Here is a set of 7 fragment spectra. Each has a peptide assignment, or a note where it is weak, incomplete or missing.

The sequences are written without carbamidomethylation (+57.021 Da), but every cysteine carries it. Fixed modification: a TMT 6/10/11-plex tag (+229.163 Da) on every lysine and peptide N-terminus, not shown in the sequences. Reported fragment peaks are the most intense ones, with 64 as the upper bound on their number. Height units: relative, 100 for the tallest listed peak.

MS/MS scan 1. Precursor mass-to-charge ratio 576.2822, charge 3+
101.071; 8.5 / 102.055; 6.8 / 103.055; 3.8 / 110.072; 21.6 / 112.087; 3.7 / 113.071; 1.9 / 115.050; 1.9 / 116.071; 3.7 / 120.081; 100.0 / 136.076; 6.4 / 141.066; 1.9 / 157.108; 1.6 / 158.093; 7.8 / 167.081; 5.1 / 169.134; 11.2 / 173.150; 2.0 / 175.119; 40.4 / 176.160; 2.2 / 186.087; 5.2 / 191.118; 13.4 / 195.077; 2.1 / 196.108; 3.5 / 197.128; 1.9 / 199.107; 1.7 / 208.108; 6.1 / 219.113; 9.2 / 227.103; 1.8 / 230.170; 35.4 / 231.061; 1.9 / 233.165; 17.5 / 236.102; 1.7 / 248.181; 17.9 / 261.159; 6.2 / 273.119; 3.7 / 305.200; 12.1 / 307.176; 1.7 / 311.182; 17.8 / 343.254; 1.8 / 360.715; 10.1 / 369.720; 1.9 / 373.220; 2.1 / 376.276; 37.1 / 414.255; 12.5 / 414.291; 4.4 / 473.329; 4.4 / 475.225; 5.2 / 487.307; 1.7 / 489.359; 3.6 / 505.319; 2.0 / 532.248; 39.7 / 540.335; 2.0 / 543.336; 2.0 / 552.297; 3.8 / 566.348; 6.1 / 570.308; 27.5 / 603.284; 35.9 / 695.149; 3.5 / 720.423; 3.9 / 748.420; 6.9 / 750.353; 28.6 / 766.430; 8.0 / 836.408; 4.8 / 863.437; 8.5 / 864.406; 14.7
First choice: PSSS[+79.9663]PVIFAGGQDR, probability 80%; else PSS[+79.9663]SPVIFAGGQDR, probability 15%
Precursor neutral mass: 1725.825 Da
Interpreted peaks under the best match:
101.071; 8.5 = immonium Q / 102.055; 6.8 = n/a / 103.055; 3.8 = n/a / 110.072; 21.6 = n/a / 112.087; 3.7 = immonium R-17 / 113.071; 1.9 = n/a / 115.050; 1.9 = GG internal / 116.071; 3.7 = n/a / 120.081; 100.0 = immonium F / 136.076; 6.4 = n/a / 141.066; 1.9 = n/a / 157.108; 1.6 = y(1)-18 / 158.093; 7.8 = y(1)-17 / 167.081; 5.1 = n/a / 169.134; 11.2 = PV-28 internal / 173.150; 2.0 = n/a / 175.119; 40.4 = y(1) / 176.160; 2.2 = n/a / 186.087; 5.2 = GQ internal / 191.118; 13.4 = FA-28 internal / 195.077; 2.1 = n/a / 196.108; 3.5 = n/a / 197.128; 1.9 = PV internal / 199.107; 1.7 = n/a / 208.108; 6.1 = n/a / 219.113; 9.2 = FA internal / 227.103; 1.8 = n/a / 230.170; 35.4 = cleaved tag / 231.061; 1.9 = n/a / 233.165; 17.5 = IF-28 internal / 236.102; 1.7 = n/a / 248.181; 17.9 = n/a / 261.159; 6.2 = IF internal / 273.119; 3.7 = y(2)-17 / 305.200; 12.1 = n/a / 307.176; 1.7 = n/a / 311.182; 17.8 = n/a / 343.254; 1.8 = n/a / 360.715; 10.1 = n/a / 369.720; 1.9 = n/a / 373.220; 2.1 = n/a / 376.276; 37.1 = n/a / 414.255; 12.5 = b(2) / 414.291; 4.4 = n/a / 473.329; 4.4 = n/a / 475.225; 5.2 = y(4) / 487.307; 1.7 = n/a / 489.359; 3.6 = n/a / 505.319; 2.0 = n/a / 532.248; 39.7 = y(5) / 540.335; 2.0 = n/a / 543.336; 2.0 = n/a / 552.297; 3.8 = n/a / 566.348; 6.1 = n/a / 570.308; 27.5 = b(4)-98 / 603.284; 35.9 = y(6) / 695.149; 3.5 = n/a / 720.423; 3.9 = n/a / 748.420; 6.9 = n/a / 750.353; 28.6 = y(7) / 766.430; 8.0 = b(6)-98 / 836.408; 4.8 = a(6) / 863.437; 8.5 = y(8) / 864.406; 14.7 = b(6)

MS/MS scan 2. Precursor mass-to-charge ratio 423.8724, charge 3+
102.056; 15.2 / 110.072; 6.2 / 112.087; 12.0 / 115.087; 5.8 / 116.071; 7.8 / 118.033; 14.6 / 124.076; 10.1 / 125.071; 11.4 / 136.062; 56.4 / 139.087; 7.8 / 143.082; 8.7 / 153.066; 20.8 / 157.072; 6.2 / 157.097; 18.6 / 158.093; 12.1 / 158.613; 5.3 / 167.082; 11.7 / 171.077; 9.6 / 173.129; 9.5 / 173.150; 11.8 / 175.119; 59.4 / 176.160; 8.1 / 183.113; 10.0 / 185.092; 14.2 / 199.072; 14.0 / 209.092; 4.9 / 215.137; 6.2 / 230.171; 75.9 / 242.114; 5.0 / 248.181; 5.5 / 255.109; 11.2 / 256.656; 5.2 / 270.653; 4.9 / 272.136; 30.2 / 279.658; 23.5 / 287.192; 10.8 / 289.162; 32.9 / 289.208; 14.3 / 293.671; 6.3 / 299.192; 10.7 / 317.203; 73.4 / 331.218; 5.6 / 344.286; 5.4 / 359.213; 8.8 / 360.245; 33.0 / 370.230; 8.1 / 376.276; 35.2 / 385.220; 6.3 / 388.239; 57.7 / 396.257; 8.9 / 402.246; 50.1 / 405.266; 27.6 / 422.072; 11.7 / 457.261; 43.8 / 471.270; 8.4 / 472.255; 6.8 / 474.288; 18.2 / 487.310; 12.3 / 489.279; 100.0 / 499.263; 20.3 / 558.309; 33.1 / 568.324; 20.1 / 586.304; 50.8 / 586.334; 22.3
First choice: SAS[+79.9663]EPSLNR, probability 99%
Chemical formula: C46[13C]4H86N14[15N]O21P
Error: -0.9 ppm
Explained intensity: 61%
Precursor neutral mass: 1268.595 Da
Interpreted peaks:
102.056; 15.2 = immonium E / 110.072; 6.2 = n/a / 112.087; 12.0 = immonium R-17 / 115.087; 5.8 = n/a / 116.071; 7.8 = n/a / 118.033; 14.6 = n/a / 124.076; 10.1 = n/a / 125.071; 11.4 = n/a / 136.062; 56.4 = n/a / 139.087; 7.8 = n/a / 143.082; 8.7 = n/a / 153.066; 20.8 = n/a / 157.072; 6.2 = n/a / 157.097; 18.6 = PS-28 internal / 158.093; 12.1 = y(1)-17 / 158.613; 5.3 = n/a / 167.082; 11.7 = PS-18 internal / 171.077; 9.6 = n/a / 173.129; 9.5 = n/a / 173.150; 11.8 = n/a / 175.119; 59.4 = y(1) / 176.160; 8.1 = n/a / 183.113; 10.0 = n/a / 185.092; 14.2 = PS internal / 199.072; 14.0 = n/a / 209.092; 4.9 = n/a / 215.137; 6.2 = n/a / 230.171; 75.9 = cleaved tag / 242.114; 5.0 = n/a / 248.181; 5.5 = n/a / 255.109; 11.2 = n/a / 256.656; 5.2 = n/a / 270.653; 4.9 = n/a / 272.136; 30.2 = y(2)-17 / 279.658; 23.5 = n/a / 287.192; 10.8 = n/a / 289.162; 32.9 = y(2) / 289.208; 14.3 = a(1) / 293.671; 6.3 = y(5)^2 / 299.192; 10.7 = n/a / 317.203; 73.4 = b(1) / 331.218; 5.6 = n/a / 344.286; 5.4 = n/a / 359.213; 8.8 = n/a / 360.245; 33.0 = a(2) / 370.230; 8.1 = b(2)-18 / 376.276; 35.2 = n/a / 385.220; 6.3 = y(3)-17 / 388.239; 57.7 = b(2) / 396.257; 8.9 = n/a / 402.246; 50.1 = y(3) / 405.266; 27.6 = n/a / 422.072; 11.7 = n/a / 457.261; 43.8 = b(3)-98 / 471.270; 8.4 = y(4)-18 / 472.255; 6.8 = y(4)-17 / 474.288; 18.2 = n/a / 487.310; 12.3 = n/a / 489.279; 100.0 = y(4) / 499.263; 20.3 = n/a / 558.309; 33.1 = n/a / 568.324; 20.1 = y(5)-18 / 586.304; 50.8 = b(4)-98 / 586.334; 22.3 = y(5)

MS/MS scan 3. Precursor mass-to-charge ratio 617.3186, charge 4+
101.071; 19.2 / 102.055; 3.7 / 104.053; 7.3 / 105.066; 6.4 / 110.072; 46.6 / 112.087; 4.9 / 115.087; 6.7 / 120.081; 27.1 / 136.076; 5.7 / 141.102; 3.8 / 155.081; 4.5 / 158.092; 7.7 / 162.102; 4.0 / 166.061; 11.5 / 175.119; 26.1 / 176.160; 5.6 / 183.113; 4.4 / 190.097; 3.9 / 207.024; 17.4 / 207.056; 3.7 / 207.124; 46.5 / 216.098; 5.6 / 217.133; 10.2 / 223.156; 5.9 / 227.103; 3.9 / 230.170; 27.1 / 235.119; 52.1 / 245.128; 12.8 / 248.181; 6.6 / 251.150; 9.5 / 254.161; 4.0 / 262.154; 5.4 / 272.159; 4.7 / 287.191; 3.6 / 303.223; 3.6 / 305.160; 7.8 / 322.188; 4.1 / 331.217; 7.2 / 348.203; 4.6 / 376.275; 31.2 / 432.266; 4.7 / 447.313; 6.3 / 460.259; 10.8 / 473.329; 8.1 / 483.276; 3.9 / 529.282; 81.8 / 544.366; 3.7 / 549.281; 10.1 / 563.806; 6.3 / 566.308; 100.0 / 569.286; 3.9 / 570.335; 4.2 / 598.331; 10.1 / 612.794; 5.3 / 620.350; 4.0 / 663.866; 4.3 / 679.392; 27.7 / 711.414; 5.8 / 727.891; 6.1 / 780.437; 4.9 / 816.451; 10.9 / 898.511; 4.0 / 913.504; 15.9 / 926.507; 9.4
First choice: none found
Precursor neutral mass: 2465.245 Da

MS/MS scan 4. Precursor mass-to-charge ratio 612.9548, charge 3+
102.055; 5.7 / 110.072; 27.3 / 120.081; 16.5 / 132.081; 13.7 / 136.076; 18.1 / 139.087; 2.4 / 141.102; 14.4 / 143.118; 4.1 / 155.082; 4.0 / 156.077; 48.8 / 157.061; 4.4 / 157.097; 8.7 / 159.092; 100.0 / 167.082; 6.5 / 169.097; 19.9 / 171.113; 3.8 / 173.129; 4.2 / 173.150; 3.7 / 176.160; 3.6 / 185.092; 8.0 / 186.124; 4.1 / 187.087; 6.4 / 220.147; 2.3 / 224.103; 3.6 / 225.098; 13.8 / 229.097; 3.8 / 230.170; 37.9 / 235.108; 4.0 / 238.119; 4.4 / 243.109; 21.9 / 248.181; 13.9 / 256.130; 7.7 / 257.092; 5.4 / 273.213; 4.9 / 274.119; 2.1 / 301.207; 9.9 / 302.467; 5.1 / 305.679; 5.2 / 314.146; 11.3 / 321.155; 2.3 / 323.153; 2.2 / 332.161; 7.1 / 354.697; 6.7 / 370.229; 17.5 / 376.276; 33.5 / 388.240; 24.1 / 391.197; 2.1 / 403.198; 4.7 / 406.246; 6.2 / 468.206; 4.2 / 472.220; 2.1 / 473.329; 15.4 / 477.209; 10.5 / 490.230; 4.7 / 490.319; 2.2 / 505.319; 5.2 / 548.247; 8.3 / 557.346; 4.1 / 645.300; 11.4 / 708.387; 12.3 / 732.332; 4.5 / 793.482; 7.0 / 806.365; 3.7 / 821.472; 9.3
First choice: AS[+79.9663]PPSGLWSPAYASH, probability 65%; else ASPPS[+79.9663]GLWSPAYASH, probability 35%
Precursor neutral mass: 1835.843 Da
Interpreted peaks under the best match:
102.055; 5.7 = n/a / 110.072; 27.3 = immonium H / 120.081; 16.5 = n/a / 132.081; 13.7 = n/a / 136.076; 18.1 = immonium Y / 139.087; 2.4 = n/a / 141.102; 14.4 = PA-28 internal / 143.118; 4.1 = GL-28 internal / 155.082; 4.0 = n/a / 156.077; 48.8 = y(1) / 157.061; 4.4 = n/a / 157.097; 8.7 = PS-28 internal / 159.092; 100.0 = immonium W / 167.082; 6.5 = PS-18 internal / 169.097; 19.9 = PA internal / 171.113; 3.8 = GL internal / 173.129; 4.2 = n/a / 173.150; 3.7 = n/a / 176.160; 3.6 = n/a / 185.092; 8.0 = PS internal / 186.124; 4.1 = n/a / 187.087; 6.4 = n/a / 220.147; 2.3 = n/a / 224.103; 3.6 = n/a / 225.098; 13.8 = y(2)-18 / 229.097; 3.8 = n/a / 230.170; 37.9 = cleaved tag / 235.108; 4.0 = AY internal / 238.119; 4.4 = SPA-18 internal / 243.109; 21.9 = y(2) / 248.181; 13.9 = n/a / 256.130; 7.7 = SPA internal / 257.092; 5.4 = n/a / 273.213; 4.9 = a(1) / 274.119; 2.1 = WS internal / 301.207; 9.9 = b(1) / 302.467; 5.1 = n/a / 305.679; 5.2 = n/a / 314.146; 11.3 = y(3) / 321.155; 2.3 = n/a / 323.153; 2.2 = y(6)^2 / 332.161; 7.1 = PAY internal / 354.697; 6.7 = n/a / 370.229; 17.5 = b(2)-98 / 376.276; 33.5 = n/a / 388.240; 24.1 = n/a / 391.197; 2.1 = n/a / 403.198; 4.7 = PAYA internal / 406.246; 6.2 = n/a / 468.206; 4.2 = b(2) / 472.220; 2.1 = n/a / 473.329; 15.4 = n/a / 477.209; 10.5 = y(4) / 490.230; 4.7 = PAYAS internal / 490.319; 2.2 = n/a / 505.319; 5.2 = n/a / 548.247; 8.3 = y(5) / 557.346; 4.1 = n/a / 645.300; 11.4 = y(6) / 708.387; 12.3 = b(6)-98 / 732.332; 4.5 = y(7) / 793.482; 7.0 = n/a / 806.365; 3.7 = b(6) / 821.472; 9.3 = b(7)-98

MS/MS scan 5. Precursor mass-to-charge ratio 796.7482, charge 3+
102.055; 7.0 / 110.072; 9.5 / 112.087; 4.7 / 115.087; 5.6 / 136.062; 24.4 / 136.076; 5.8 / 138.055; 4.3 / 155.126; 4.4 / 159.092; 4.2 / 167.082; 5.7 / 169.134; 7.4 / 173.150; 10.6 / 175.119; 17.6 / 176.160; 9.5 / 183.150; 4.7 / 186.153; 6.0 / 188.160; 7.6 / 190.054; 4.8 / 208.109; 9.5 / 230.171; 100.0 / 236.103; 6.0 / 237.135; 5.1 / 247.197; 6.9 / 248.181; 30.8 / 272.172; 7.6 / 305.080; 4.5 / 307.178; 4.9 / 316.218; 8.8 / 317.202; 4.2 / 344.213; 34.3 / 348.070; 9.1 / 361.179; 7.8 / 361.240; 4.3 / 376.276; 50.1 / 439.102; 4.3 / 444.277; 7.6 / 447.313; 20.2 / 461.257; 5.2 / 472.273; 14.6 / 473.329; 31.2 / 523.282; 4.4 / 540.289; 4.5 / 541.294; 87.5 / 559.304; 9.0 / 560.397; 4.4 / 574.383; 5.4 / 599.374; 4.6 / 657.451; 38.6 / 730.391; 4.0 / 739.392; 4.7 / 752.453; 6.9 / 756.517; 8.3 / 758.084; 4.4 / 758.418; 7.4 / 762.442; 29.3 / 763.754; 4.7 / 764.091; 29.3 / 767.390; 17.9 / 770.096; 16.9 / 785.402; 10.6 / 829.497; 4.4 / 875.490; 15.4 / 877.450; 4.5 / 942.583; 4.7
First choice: NQS[+79.9663]PEPSSGPRGEVPLAK, probability 98%
Chemical formula: C94[13C]8H169N26[15N]2O35P
Error: -1.0 ppm
Explained intensity: 57%
Precursor neutral mass: 2387.223 Da
Interpreted peaks:
102.055; 7.0 = immonium E / 110.072; 9.5 = n/a / 112.087; 4.7 = immonium R-17 / 115.087; 5.6 = n/a / 136.062; 24.4 = n/a / 136.076; 5.8 = n/a / 138.055; 4.3 = n/a / 155.126; 4.4 = n/a / 159.092; 4.2 = n/a / 167.082; 5.7 = n/a / 169.134; 7.4 = n/a / 173.150; 10.6 = n/a / 175.119; 17.6 = n/a / 176.160; 9.5 = n/a / 183.150; 4.7 = n/a / 186.153; 6.0 = n/a / 188.160; 7.6 = n/a / 190.054; 4.8 = n/a / 208.109; 9.5 = n/a / 230.171; 100.0 = cleaved tag / 236.103; 6.0 = n/a / 237.135; 5.1 = n/a / 247.197; 6.9 = n/a / 248.181; 30.8 = n/a / 272.172; 7.6 = n/a / 305.080; 4.5 = n/a / 307.178; 4.9 = n/a / 316.218; 8.8 = a(1) / 317.202; 4.2 = n/a / 344.213; 34.3 = b(1) / 348.070; 9.1 = n/a / 361.179; 7.8 = n/a / 361.240; 4.3 = n/a / 376.276; 50.1 = y(1) / 439.102; 4.3 = n/a / 444.277; 7.6 = a(2) / 447.313; 20.2 = y(2) / 461.257; 5.2 = n/a / 472.273; 14.6 = b(2) / 473.329; 31.2 = n/a / 523.282; 4.4 = n/a / 540.289; 4.5 = n/a / 541.294; 87.5 = b(3)-98 / 559.304; 9.0 = n/a / 560.397; 4.4 = y(3) / 574.383; 5.4 = n/a / 599.374; 4.6 = n/a / 657.451; 38.6 = y(4) / 730.391; 4.0 = n/a / 739.392; 4.7 = n/a / 752.453; 6.9 = n/a / 756.517; 8.3 = y(5) / 758.084; 4.4 = n/a / 758.418; 7.4 = n/a / 762.442; 29.3 = y(13)^2 / 763.754; 4.7 = n/a / 764.091; 29.3 = prec-98^3 / 767.390; 17.9 = b(5)-98 / 770.096; 16.9 = n/a / 785.402; 10.6 = n/a / 829.497; 4.4 = n/a / 875.490; 15.4 = y(15)^2 / 877.450; 4.5 = n/a / 942.583; 4.7 = y(7)

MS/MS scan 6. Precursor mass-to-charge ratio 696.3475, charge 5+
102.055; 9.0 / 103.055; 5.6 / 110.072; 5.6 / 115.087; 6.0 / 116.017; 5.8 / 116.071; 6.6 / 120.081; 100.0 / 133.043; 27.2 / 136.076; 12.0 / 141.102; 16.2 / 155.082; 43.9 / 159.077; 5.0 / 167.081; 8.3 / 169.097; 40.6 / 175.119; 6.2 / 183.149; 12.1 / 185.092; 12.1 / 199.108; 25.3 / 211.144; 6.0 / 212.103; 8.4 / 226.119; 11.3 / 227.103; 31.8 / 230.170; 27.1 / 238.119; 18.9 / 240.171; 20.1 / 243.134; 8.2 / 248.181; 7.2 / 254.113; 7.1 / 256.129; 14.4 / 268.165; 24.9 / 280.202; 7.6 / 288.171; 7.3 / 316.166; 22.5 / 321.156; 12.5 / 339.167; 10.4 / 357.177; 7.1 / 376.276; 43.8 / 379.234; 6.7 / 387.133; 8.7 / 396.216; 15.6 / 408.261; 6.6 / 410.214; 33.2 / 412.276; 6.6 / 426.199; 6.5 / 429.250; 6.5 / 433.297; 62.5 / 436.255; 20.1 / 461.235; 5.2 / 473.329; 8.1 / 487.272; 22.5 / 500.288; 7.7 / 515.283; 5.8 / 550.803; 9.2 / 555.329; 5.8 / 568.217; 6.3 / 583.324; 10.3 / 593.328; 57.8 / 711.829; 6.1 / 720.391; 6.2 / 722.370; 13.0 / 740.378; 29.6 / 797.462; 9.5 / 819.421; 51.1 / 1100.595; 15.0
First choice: no confident match
Precursor neutral mass: 3476.701 Da

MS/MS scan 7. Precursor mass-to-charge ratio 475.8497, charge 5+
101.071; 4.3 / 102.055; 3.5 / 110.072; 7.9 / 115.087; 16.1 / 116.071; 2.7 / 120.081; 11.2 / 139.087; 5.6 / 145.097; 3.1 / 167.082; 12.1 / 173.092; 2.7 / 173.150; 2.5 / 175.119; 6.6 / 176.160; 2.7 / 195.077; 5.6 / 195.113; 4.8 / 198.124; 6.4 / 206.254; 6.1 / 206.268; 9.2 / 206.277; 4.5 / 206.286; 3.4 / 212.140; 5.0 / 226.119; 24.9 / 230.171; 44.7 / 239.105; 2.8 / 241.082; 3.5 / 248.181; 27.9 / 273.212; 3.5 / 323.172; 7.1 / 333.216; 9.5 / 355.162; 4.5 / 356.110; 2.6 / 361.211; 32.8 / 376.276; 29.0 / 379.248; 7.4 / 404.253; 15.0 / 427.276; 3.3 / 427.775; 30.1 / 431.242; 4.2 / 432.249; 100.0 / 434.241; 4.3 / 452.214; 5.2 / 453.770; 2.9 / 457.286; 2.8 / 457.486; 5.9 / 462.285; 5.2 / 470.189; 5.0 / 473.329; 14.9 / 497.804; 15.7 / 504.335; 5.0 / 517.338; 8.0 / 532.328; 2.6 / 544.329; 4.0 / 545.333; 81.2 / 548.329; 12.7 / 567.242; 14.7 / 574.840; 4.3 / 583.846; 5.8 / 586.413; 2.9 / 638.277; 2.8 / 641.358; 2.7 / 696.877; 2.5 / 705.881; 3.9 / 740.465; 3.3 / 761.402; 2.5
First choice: MALPPQEDATAS[+79.9663]PPRQK, probability 98%
Chemical formula: C94[13C]8H170N25[15N]2O33PS
Error: -0.0 ppm
Explained intensity: 72%
Precursor neutral mass: 2374.212 Da
Interpreted peaks:
101.071; 4.3 = immonium Q / 102.055; 3.5 = immonium E / 110.072; 7.9 = n/a / 115.087; 16.1 = n/a / 116.071; 2.7 = n/a / 120.081; 11.2 = n/a / 139.087; 5.6 = n/a / 145.097; 3.1 = AT-28 internal / 167.082; 12.1 = n/a / 173.092; 2.7 = AT internal / 173.150; 2.5 = n/a / 175.119; 6.6 = n/a / 176.160; 2.7 = n/a / 195.077; 5.6 = n/a / 195.113; 4.8 = PP internal / 198.124; 6.4 = PQ-28 internal / 206.254; 6.1 = n/a / 206.268; 9.2 = n/a / 206.277; 4.5 = n/a / 206.286; 3.4 = n/a / 212.140; 5.0 = n/a / 226.119; 24.9 = PQ internal / 230.171; 44.7 = cleaved tag / 239.105; 2.8 = n/a / 241.082; 3.5 = n/a / 248.181; 27.9 = n/a / 273.212; 3.5 = n/a / 323.172; 7.1 = PPQ internal / 333.216; 9.5 = a(1) / 355.162; 4.5 = PQE internal / 356.110; 2.6 = n/a / 361.211; 32.8 = b(1) / 376.276; 29.0 = y(1) / 379.248; 7.4 = y(4)^2 / 404.253; 15.0 = a(2) / 427.276; 3.3 = n/a / 427.775; 30.1 = y(5)^2 / 431.242; 4.2 = n/a / 432.249; 100.0 = b(2) / 434.241; 4.3 = n/a / 452.214; 5.2 = PPQE internal / 453.770; 2.9 = n/a / 457.286; 2.8 = n/a / 457.486; 5.9 = n/a / 462.285; 5.2 = y(6)-98^2 / 470.189; 5.0 = PQED internal / 473.329; 14.9 = n/a / 497.804; 15.7 = y(7)-98^2 / 504.335; 5.0 = y(2) / 517.338; 8.0 = a(3) / 532.328; 2.6 = n/a / 544.329; 4.0 = n/a / 545.333; 81.2 = b(3) / 548.329; 12.7 = y(8)-98^2 / 567.242; 14.7 = PPQED internal / 574.840; 4.3 = n/a / 583.846; 5.8 = y(9)-98^2 / 586.413; 2.9 = n/a / 638.277; 2.8 = PPQEDA internal / 641.358; 2.7 = y(10)-98^2 / 696.877; 2.5 = n/a / 705.881; 3.9 = y(11)-98^2 / 740.465; 3.3 = y(4)-17 / 761.402; 2.5 = n/a

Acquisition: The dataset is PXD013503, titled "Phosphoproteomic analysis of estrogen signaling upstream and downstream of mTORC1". The sample analysed here came from Homo sapiens. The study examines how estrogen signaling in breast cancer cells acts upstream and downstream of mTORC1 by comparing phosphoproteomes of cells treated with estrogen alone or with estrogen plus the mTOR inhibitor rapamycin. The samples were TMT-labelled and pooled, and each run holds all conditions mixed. Instrument | Q Exactive.